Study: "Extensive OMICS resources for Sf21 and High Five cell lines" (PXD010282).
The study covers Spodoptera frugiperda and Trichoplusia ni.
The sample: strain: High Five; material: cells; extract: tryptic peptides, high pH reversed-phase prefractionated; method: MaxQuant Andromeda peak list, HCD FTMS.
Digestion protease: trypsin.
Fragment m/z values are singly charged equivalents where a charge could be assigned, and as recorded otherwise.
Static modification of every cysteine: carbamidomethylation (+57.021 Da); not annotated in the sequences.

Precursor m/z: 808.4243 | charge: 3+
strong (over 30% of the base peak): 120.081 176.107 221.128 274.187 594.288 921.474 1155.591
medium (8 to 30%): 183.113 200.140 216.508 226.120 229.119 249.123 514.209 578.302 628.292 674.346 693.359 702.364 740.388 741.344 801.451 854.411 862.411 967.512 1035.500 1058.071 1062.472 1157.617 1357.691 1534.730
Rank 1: QVPQCGAIIVTTPQEVAIEDVR
Match probability: 45%
Runners-up: QVPQCGAILVTTPQEVAIEDVR, probability 45%
Neutral mass: 2422.251 Da
Fragment annotation, assuming the first:
200.14: a2
274.19: y2
514.21: internal PQCGA
578.30: y10^2+
741.34: b7
801.45: y7
854.41: b8
967.51: b9
1155.59: y10
1357.69: y12